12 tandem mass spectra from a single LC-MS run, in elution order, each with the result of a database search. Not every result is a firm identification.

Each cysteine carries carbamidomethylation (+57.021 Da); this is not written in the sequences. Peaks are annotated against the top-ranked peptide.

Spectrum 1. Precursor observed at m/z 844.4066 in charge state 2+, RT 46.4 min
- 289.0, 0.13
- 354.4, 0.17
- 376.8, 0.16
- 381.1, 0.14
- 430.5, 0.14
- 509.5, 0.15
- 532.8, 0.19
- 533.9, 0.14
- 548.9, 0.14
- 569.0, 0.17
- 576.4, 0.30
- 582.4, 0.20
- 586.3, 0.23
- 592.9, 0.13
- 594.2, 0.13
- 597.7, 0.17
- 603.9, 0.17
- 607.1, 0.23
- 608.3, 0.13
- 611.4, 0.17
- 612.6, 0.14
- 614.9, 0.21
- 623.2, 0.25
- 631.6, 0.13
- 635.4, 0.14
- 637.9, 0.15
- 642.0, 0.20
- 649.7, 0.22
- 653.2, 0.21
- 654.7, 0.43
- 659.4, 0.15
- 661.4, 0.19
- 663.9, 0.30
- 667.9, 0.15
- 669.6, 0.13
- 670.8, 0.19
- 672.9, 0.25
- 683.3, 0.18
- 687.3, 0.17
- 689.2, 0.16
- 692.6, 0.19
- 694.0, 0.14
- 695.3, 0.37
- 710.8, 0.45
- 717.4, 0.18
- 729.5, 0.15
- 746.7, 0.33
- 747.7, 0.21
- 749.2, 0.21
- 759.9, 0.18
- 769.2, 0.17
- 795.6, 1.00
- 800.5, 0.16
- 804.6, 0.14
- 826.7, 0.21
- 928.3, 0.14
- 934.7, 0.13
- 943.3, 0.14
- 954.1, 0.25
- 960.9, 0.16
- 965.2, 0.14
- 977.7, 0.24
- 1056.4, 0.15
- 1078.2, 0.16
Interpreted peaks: b5-NH3 (623.2), a6 (683.3), prec-H3PO4++ (795.6)
Proposed sequence: RKSS(ph)TAPDEISTSTK (prob. 0.30); alternatively RKSST(ph)APDEISTSTK (prob. 0.25); alternatively RKS(ph)STAPDEISTSTK (prob. 0.25); alternatively anything else (prob. 0.20)
Same sequence; the site is what is uncertain.

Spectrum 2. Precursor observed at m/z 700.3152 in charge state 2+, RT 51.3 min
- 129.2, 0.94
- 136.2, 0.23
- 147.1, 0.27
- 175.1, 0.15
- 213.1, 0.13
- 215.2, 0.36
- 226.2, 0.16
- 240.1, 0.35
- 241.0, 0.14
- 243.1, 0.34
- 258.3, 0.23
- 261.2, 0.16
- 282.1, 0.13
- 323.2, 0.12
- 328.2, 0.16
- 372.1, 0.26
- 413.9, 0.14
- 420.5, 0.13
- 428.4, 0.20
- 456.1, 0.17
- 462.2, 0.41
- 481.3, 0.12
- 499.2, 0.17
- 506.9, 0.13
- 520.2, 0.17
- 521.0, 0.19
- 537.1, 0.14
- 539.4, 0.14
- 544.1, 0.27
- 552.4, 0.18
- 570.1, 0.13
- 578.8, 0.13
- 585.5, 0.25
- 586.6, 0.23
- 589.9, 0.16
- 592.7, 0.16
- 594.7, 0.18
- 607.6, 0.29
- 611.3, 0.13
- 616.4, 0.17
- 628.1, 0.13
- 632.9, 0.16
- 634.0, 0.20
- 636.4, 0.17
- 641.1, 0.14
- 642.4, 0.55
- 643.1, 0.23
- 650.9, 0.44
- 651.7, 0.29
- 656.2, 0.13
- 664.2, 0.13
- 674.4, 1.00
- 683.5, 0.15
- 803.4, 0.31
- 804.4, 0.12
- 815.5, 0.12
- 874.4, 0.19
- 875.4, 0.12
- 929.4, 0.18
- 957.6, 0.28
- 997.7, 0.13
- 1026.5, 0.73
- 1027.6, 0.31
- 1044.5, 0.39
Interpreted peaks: y1 +R (175.1), y4 +SLS (462.2), y6 +PD (674.4), y7 +E (803.4), y8 +A (874.4), y11++ +EST(ph) (636.4), b2 +KE (258.3), y9-H3PO4 (957.6), y10-H3PO4 (1044.5), b2-H2O (240.1), b3-NH3 (328.2), b4-H3PO4 (428.4), b5-H3PO4 (499.2), b10-H3PO4++ (521.0), prec-H3PO4++ (650.9), y7 iso1 (804.4), y8 iso1 (875.4)
Proposed sequence: KEST(ph)AEPDSLSR (prob. 0.65); alternatively KES(ph)TAEPDSLSR (prob. 0.35)
Same sequence; the site is what is uncertain.
Source protein: Nucleus-vacuole junction protein 1 (NVJ1, P38881) | Species: Saccharomyces cerevisiae

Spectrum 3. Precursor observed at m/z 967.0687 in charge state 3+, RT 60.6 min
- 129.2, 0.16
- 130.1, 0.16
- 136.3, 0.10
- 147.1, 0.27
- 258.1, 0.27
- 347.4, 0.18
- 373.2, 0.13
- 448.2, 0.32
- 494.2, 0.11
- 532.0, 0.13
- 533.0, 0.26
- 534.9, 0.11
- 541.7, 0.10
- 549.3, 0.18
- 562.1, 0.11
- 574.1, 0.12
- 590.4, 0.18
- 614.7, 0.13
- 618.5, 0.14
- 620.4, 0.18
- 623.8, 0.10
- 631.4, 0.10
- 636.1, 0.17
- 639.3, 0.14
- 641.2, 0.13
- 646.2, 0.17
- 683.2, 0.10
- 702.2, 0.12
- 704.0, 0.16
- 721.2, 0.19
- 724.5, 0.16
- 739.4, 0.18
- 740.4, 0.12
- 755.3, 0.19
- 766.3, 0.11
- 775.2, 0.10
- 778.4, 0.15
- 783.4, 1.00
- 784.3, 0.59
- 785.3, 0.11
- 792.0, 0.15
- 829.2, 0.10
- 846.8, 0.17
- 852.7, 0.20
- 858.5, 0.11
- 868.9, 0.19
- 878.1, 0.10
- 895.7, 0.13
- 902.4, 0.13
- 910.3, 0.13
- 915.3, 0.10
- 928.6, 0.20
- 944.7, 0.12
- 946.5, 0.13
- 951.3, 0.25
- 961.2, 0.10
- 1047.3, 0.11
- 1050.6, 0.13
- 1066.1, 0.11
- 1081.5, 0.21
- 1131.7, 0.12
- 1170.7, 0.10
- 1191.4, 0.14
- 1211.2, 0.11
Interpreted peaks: y1 +K (147.1), y4 +TAE (448.2), y5 +T (549.3), y6 +A (620.4), y9 +TET (951.3), b3 +TRD (373.2), b5 +CL (646.2), b6 +H (783.4), b10++ (639.3), b11++ +E (704.0), b14++ +NGN (846.8), b15++ +Q (910.3), b6-NH3 (766.3), b10-H3PO4++ (590.4), a6 (755.3), b2 or y2-H2O (258.1), b6 iso1 (784.3)
Proposed sequence: TRDCLHPS(ph)DDENGNQETETATTAEK (prob. 0.99)
Formula: C110H176N35O53PS | Precursor error: +8.0 ppm | Source protein: GID complex subunit 9 (FYV10, P40492) | Species: Saccharomyces cerevisiae

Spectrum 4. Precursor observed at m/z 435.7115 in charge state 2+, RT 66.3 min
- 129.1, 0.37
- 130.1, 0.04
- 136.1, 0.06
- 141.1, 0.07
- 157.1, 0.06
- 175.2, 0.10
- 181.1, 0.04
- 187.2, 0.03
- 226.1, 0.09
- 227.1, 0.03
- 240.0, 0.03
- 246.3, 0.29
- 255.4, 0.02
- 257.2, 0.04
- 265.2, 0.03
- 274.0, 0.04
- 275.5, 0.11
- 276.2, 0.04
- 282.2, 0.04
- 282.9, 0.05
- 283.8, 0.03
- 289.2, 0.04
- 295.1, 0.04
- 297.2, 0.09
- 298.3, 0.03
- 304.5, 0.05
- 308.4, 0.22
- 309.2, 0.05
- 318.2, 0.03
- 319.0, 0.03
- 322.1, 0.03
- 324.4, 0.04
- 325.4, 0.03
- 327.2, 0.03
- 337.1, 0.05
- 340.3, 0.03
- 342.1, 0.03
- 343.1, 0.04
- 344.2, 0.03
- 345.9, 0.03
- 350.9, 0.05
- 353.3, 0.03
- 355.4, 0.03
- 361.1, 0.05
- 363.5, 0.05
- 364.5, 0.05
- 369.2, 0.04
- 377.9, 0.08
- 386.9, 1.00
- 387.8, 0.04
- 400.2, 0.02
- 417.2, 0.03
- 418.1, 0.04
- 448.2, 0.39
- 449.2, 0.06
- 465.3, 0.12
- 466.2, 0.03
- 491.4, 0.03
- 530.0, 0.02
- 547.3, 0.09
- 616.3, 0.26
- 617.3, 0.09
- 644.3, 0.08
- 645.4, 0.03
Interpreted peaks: y1 +R (175.2), y4 +SSV (448.2), y5 +V (547.3), y6-H3PO4 (616.3), b3-H3PO4 (226.1), a2 (129.1), prec-H3PO4++ (386.9), y4 iso1 (449.2), y6-H3PO4 iso1 (617.3)
Proposed sequence: GVS(ph)VSSVR (prob. 0.99)
Formula: C32H60N11O15P | Precursor error: +8.8 ppm | Source protein: mRNA-binding protein PUF2 (PUF2, Q12221) | Species: Saccharomyces cerevisiae

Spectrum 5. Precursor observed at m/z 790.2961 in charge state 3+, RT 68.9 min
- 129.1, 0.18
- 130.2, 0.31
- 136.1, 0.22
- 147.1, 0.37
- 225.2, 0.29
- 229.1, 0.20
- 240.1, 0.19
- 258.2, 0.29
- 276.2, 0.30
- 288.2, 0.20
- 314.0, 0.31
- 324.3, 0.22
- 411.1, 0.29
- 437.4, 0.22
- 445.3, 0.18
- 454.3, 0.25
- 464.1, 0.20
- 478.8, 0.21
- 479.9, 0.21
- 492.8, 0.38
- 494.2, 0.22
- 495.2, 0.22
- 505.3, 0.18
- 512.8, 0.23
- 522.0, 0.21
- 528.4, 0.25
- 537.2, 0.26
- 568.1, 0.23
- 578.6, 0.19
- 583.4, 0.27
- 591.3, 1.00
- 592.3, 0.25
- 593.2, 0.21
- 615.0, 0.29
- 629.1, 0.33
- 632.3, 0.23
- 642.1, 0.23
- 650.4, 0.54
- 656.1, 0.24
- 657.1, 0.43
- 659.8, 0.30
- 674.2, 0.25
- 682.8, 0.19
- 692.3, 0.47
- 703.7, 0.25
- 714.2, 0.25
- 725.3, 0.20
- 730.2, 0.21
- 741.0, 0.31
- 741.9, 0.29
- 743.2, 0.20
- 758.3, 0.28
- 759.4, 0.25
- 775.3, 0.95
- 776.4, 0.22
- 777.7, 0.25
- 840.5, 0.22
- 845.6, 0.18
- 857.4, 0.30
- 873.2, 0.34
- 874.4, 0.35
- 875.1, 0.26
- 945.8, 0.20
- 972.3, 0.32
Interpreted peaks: y1 +K (147.1), y2 +E (276.2), y4 +SM (494.2), y5 +P (591.3), y6 +S(ph) (758.3), y7 +D (873.2), y7++ (437.4), y8 +V (972.3), b2 +HS (225.2), b3 +V (324.3), b4 +S (411.1), b10++ (512.8), y1-H2O (129.1), y7-H3PO4 (775.3), y8-H3PO4 (874.4), b8-H2O (725.3), b11-H3PO4++ (528.4), b13-H3PO4++ (650.4), b9 or y14++ (857.4), y5 iso1 (592.3), y7-H3PO4 iso1 (776.4)
Proposed sequence: HSVSSGTSNS(ph)EDEVDS(ph)PSMEK (prob. 0.85); alternatively HSVSSGTS(ph)NSEDEVDS(ph)PSMEK (prob. 0.05)
Same sequence; the site is what is uncertain.
Formula: C86H139N25O47P2S | Precursor error: +9.0 ppm | Source protein: Coenzyme A biosynthesis protein 3 (CAB3, P36076) | Species: Saccharomyces cerevisiae

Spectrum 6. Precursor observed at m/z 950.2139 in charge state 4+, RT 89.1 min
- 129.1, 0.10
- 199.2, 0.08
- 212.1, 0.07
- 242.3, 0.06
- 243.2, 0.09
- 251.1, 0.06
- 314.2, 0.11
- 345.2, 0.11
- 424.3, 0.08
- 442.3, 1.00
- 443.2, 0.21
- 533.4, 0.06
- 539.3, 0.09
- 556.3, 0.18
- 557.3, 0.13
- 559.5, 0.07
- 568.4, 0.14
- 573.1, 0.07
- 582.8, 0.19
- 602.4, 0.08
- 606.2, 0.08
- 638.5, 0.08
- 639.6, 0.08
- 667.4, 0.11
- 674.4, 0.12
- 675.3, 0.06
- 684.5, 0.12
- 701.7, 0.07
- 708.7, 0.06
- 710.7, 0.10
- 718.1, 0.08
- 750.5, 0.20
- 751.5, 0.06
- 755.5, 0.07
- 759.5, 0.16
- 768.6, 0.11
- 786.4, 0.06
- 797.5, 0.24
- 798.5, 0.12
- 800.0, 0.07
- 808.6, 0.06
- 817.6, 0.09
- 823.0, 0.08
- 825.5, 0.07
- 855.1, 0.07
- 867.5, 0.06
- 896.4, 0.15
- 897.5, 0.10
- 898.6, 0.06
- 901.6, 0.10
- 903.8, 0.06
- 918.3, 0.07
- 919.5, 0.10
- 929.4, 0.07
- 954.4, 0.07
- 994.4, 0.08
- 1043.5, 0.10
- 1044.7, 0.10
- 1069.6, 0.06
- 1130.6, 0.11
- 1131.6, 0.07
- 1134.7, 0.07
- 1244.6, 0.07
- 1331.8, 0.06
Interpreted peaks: y3 +PTK (345.2), y4 +P (442.3), y5 +N (556.3), y6 +Q (684.5), y7 +L (797.5), y8 +V (896.4), y9 +F (1043.5), y10 +S (1130.6), y11 +N (1244.6), y12 +S (1331.8), b12++ (674.4), b13++ +S (718.1), b14++ +T (768.6), b16++ +PT (867.5), y1-H2O (129.1), y4-H2O (424.3), y5-NH3 (539.3), y6-NH3 (667.4), b2-H2O (212.1), b10-H3PO4++ (533.4), b22-H3PO4++ (1134.7), y4 iso1 (443.2), y7 iso1 (798.5), y8 iso1 (897.5), y10 iso1 (1131.6)
Proposed sequence: KTSNS(ph)NLNSHLASTPTTSTNQTTSNSFVLQNPPTK (prob. 0.30); alternatively KTS(ph)NSNLNSHLASTPTTSTNQTTSNSFVLQNPPTK (prob. 0.25); alternatively KT(ph)SNSNLNSHLASTPTTSTNQTTSNSFVLQNPPTK (prob. 0.25); alternatively KTSNSNLNS(ph)HLASTPTTSTNQTTSNSFVLQNPPTK (prob. 0.05)
Same sequence; the site is what is uncertain.
Source protein: Zinc-regulated protein 8 (ZRG8, P40021) | Species: Saccharomyces cerevisiae

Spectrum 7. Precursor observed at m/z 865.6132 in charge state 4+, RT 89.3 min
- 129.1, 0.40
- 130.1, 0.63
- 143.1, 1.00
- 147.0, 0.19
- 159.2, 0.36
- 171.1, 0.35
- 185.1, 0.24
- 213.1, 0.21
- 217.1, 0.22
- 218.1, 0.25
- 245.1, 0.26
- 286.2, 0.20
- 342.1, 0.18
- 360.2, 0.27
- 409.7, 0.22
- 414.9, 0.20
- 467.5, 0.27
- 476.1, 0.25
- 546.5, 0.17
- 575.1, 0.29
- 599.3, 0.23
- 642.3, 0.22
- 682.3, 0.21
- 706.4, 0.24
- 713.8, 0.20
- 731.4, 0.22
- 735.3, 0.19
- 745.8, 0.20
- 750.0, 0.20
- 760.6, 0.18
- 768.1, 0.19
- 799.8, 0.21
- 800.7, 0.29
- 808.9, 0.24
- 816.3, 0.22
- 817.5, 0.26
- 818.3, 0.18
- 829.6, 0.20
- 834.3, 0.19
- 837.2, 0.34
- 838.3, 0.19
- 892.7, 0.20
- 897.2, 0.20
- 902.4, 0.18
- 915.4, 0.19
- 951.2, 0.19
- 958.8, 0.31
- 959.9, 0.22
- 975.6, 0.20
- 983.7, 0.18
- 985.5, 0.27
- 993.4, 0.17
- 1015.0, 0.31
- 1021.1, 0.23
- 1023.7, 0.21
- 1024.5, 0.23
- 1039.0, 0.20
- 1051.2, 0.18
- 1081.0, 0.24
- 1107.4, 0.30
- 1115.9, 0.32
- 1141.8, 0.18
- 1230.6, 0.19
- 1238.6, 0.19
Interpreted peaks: y1 +K (147.0), y2 +A (218.1), y4 +EE (476.1), y7 +NKV (817.5), y15++ (837.2), y17++ +DE (958.8), y18++ +E (1023.7), b2 +GL (171.1), b3 +D (286.2), y1-H2O (129.1), y1-NH3 (130.1), y8-NH3 (915.4), y20-H3PO4++ (1115.9), a2 (143.1), y19++ or b19-H3PO4++ (1081.0), immonium W (159.2)
Proposed sequence: GLDEDEDDGWS(ph)DEDESNNRVAVDNKVEEAK (prob. 0.90)
Formula: C136H208N39O65P | Precursor error: +9.5 ppm | Source protein: Actin cytoskeleton-regulatory complex protein PAN1 (PAN1, P32521) | Species: Saccharomyces cerevisiae

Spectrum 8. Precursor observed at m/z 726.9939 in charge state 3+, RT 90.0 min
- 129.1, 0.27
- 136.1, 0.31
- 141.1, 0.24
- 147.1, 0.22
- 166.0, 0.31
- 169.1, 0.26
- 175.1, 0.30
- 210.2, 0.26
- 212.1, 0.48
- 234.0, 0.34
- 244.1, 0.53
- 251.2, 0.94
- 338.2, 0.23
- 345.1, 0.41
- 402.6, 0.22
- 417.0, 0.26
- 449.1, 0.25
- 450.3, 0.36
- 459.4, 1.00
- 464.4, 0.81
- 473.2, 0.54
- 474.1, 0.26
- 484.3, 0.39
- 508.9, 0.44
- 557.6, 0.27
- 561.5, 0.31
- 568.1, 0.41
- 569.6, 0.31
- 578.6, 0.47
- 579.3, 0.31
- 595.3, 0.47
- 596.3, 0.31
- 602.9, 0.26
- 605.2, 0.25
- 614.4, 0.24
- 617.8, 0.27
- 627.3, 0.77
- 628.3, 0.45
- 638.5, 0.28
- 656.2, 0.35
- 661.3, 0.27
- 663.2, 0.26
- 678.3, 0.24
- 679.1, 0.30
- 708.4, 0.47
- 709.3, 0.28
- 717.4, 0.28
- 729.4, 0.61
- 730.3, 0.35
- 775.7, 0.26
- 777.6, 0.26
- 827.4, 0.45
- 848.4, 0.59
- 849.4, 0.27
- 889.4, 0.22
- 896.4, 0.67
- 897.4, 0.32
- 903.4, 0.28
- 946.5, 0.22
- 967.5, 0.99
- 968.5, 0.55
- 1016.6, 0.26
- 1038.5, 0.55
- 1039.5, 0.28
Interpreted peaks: y1 +R (175.1), y4 +TTS (464.4), y5 +Y (627.3), y7 +VT (827.4), b2 +IH (251.2), b3 +S (338.2), b5 +EQ (595.3), b6 +L (708.4), b8 +AS(ph) (946.5), b8-H3PO4 (848.4), b9-H3PO4++ (473.2), b10-H3PO4 (1016.6), b10-H3PO4++ (508.9), b13-H2O++ (717.4), immonium Y (136.1), b6 iso1 (709.3), b8-H3PO4 iso1 (849.4)
Proposed sequence: IHSEQLAS(ph)PAAS(ph)VTYTTSR (prob. 0.75); alternatively IHSEQLAS(ph)PAASVT(ph)YTTSR (prob. 0.20)
Same sequence; the site is what is uncertain.
Source protein: GTPase-activating protein BEM3 (BEM3, P32873) | Species: Saccharomyces cerevisiae

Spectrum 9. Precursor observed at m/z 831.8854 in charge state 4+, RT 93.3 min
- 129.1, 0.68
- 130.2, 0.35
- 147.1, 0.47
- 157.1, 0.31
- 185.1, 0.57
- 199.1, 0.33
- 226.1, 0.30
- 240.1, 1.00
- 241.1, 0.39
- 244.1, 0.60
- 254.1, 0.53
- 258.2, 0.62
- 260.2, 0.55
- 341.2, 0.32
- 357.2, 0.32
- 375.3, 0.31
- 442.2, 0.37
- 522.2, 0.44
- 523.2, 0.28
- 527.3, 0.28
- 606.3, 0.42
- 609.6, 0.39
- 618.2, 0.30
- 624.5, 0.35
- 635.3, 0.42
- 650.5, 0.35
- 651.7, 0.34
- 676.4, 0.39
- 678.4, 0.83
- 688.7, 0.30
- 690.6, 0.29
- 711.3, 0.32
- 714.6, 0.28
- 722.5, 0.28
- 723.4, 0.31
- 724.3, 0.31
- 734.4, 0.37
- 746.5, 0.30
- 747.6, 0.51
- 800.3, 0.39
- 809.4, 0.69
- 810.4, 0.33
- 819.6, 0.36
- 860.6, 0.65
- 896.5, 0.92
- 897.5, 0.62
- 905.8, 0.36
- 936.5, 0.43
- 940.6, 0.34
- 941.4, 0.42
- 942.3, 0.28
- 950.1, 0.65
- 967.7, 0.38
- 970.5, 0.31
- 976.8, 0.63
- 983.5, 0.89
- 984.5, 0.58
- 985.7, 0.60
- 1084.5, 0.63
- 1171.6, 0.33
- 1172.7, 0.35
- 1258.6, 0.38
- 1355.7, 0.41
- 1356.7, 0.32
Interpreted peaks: y1 +K (147.1), y2 +I (260.2), y3 +D (375.3), y4 +F (522.2), y5 +I (635.3), y6 +S (722.5), y8 +SS (896.5), y9 +S (983.5), y10 +T (1084.5), y11 +S (1171.6), y13 +PS (1355.7), b2 +EK (258.2), b16++ (950.1), b17++ +A (985.7), y1-H2O (129.1), b2-H2O (240.1), b7-H3PO4 (711.3), b12-H3PO4++ (650.5), b12-H2O++ (690.6), b17-H3PO4++ (936.5), b7 or y7 (809.4), y8 iso1 (897.5), y9 iso1 (984.5), y13 iso1 (1356.7)
Proposed sequence: EKT(ph)PSVSETKTEEEENAPSSTSSSSIFDIK (prob. 0.35); alternatively EKTPS(ph)VSETKTEEEENAPSSTSSSSIFDIK (prob. 0.25); alternatively EKTPSVS(ph)ETKTEEEENAPSSTSSSSIFDIK (prob. 0.20); alternatively EKTPSVSETKT(ph)EEEENAPSSTSSSSIFDIK (prob. 0.10)
Same sequence; the site is what is uncertain.
Source protein: DNA topoisomerase 2 (TOP2, P06786) | Species: Saccharomyces cerevisiae

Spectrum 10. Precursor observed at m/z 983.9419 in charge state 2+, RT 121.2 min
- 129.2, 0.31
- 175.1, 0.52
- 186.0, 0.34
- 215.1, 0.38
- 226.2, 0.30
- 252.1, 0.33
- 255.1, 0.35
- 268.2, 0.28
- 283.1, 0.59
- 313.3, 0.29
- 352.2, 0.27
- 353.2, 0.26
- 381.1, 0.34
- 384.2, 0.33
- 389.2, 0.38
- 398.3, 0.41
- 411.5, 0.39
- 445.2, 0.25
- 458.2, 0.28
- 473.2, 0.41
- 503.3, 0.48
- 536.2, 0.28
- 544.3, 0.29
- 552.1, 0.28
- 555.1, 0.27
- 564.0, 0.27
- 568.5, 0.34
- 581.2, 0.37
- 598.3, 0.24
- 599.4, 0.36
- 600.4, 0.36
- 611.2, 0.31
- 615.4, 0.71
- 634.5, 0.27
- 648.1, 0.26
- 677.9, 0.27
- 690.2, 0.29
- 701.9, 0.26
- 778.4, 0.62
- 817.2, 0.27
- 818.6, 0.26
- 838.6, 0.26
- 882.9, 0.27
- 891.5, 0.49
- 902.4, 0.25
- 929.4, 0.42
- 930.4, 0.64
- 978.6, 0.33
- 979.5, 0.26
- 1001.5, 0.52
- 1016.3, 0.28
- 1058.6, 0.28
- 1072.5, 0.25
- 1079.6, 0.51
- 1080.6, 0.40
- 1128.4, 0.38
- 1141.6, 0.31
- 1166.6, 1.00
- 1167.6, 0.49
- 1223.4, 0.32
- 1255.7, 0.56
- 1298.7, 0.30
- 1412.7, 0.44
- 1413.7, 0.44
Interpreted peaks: y1 +R (175.1), y5 (473.2), y6 +A (544.3), y7 +A (615.4), y8 +Y (778.4), y9 +L (891.5), y10 +S (978.6), y11 +T (1079.6), y12 +S (1166.6), y14 +DM (1412.7), b2 +S(ph)S (255.1), b5 +SNV (555.1), y4-H2O (398.3), y7-NH3 (598.3), y10 iso1 (979.5), y11 iso1 (1080.6), y12 iso1 (1167.6), y14 iso1 (1413.7)
Proposed sequence: S(ph)SSNVDMSTSLYAAGLAGR (prob. 0.40); alternatively SS(ph)SNVDMSTSLYAAGLAGR (prob. 0.30); alternatively SSS(ph)NVDMSTSLYAAGLAGR (prob. 0.25)
Same sequence; the site is what is uncertain.
Source protein: Protein SYG1 (SYG1, P40528) | Species: Saccharomyces cerevisiae

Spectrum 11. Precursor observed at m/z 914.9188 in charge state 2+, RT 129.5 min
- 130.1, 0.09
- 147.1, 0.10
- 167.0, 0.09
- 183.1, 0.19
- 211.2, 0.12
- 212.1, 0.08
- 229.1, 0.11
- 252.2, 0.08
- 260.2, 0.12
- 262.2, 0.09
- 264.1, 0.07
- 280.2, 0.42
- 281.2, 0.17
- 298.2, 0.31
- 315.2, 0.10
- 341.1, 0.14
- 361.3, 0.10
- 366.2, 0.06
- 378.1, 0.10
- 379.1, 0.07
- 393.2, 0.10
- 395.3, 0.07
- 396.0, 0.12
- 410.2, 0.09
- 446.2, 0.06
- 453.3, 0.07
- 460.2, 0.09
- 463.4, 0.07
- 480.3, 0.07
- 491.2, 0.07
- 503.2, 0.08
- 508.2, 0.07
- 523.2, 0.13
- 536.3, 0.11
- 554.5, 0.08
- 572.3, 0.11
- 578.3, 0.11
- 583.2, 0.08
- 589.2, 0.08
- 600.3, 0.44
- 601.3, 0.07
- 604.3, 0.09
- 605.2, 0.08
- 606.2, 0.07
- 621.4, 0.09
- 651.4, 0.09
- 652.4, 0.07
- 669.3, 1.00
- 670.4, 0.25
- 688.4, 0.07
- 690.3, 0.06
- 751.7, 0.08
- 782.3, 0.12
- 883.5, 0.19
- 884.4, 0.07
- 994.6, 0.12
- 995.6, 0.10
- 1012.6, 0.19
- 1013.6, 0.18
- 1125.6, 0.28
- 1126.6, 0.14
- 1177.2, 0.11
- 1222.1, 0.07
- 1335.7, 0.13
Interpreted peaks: y1 +K (147.1), y2 +I (260.2), y4 +NE (503.2), y8++ (491.2), b2 +NN (229.1), b3 +S(ph) (396.0), y1-NH3 (130.1), y5-H3PO4 (572.3), y6-H3PO4 (669.3), y7-H3PO4 (782.3), y8-H3PO4 (883.5), y9-H3PO4 (1012.6), y10-H3PO4 (1125.6), y12-H3PO4 (1335.7), b2-H2O (211.2), b3-H3PO4 (298.2), b3-H2O (378.1), b4-H3PO4 (395.3), b5-H3PO4 (508.2), b5-NH3 (589.2), b6-H3PO4 (621.4), a5 (578.3), y8-H3PO4 iso1 (884.4), y10-H3PO4 iso1 (1126.6)
Proposed sequence: NNS(ph)PILETLPS(ph)NEIK (prob. 0.95)
Formula: C72H123N19O32P2 | Precursor error: +9.5 ppm | Source protein: Kelch repeat-containing protein 1 (KEL1, P38853) | Species: Saccharomyces cerevisiae

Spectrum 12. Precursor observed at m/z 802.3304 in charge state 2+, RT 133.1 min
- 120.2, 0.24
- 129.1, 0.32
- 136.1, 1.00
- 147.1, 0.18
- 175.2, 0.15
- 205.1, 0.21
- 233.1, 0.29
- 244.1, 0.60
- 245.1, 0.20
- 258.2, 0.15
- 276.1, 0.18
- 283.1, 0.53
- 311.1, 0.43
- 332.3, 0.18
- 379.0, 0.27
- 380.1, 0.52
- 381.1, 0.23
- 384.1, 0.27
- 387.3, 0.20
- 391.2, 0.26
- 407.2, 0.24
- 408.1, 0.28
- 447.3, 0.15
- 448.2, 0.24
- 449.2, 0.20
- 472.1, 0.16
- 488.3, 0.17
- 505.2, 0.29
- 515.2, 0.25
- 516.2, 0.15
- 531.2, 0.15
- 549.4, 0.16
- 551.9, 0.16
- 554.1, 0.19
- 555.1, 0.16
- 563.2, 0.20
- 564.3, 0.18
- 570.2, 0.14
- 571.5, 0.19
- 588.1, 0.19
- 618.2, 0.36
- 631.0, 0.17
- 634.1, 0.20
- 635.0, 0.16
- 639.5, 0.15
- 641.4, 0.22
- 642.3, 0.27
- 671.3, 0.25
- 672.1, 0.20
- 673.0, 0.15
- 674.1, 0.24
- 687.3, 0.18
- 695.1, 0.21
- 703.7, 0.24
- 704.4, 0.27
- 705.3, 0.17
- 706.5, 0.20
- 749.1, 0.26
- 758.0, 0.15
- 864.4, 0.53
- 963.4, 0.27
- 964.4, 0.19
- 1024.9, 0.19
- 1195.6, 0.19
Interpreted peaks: y1 +K (147.1), y2 +E (276.1), y3 +D (391.2), y4 +N (505.2), y5 +L (618.2), y7 +DM (864.4), y8 +V (963.4), b2 +FY (311.1), y1-H2O (129.1), y10-H3PO4 (1195.6), b3-H3PO4 (380.1), b5-H3PO4 (642.3), a2 (283.1), immonium Y (136.1), y8 iso1 (964.4)
Proposed sequence: FYS(ph)YVDMLNDEK (prob. 0.98)
Formula: C69H99N14O26PS | Precursor error: +9.3 ppm | Source protein: Protein MLF3 (MLF3, P32047) | Species: Saccharomyces cerevisiae

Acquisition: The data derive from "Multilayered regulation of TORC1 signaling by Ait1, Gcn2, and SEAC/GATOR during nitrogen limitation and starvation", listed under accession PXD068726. Origin (species): Saccharomyces cerevisiae. The study examines how the TORC1 regulators Ait1, Gcn2 and SEAC/GATOR tune TORC1 signalling in budding yeast as cells shift from glutamine to proline medium and then to complete nitrogen starvation. Phosphoproteomics, with total protein measured from the enrichment flow-through, is compared across mutant strains and nitrogen conditions. The peptides come from proteins digested with trypsin. The mass spectrometer was Orbitrap Fusion Lumos. Fragments were measured at unit resolution, so match them within 0.5 m/z.